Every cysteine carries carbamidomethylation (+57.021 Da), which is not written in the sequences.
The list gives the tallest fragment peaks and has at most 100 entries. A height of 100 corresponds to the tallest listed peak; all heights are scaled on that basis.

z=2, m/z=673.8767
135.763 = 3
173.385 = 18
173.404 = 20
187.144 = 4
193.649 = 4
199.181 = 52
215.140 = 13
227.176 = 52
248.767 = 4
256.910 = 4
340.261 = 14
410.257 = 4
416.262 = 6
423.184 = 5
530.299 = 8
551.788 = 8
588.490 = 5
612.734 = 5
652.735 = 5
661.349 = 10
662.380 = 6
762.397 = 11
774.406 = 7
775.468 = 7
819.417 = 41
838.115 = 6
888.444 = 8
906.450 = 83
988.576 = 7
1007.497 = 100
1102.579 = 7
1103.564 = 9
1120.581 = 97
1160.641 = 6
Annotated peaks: y4 at 416.262, y6 +MN at 661.349, y7 +T at 762.397, y8 +G at 819.417, y9 +S at 906.450, y10 +T at 1007.497, y11 +L at 1120.581, b2 +LI at 227.176, b3 +L at 340.261, y9-H2O at 888.444, y11-H2O at 1102.579, y11-NH3 at 1103.564, y11-H2O++ at 551.788, a2 at 199.181, internal-LT-CO at 187.144, internal-LT at 215.140
Putative IDs: {"LILTSGTMNAIGR": 0.99}
Modified residues: none
Elemental formula: C57H103N17O18S
Explained intensity: 81%
Cleavages seen: 7 of 12
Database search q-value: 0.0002
Protein: Guanosine-5'-triphosphate,3'-diphosphate pyrophosphatase (gppA, A0A0D8FYW8)
Organism: Ferrimicrobium acidiphilum

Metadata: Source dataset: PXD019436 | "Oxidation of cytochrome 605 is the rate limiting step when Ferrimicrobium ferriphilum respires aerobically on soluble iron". Organism(s): Ferrimicrobium acidiphilum DSM 19497. Sample details: run type: fraction series; strain: DSM 19497; material: cells; fraction: basic reverse phase fraction 03. Enzyme: trypsin. Precursors were fragmented using HCD; instrument: Orbitrap Fusion.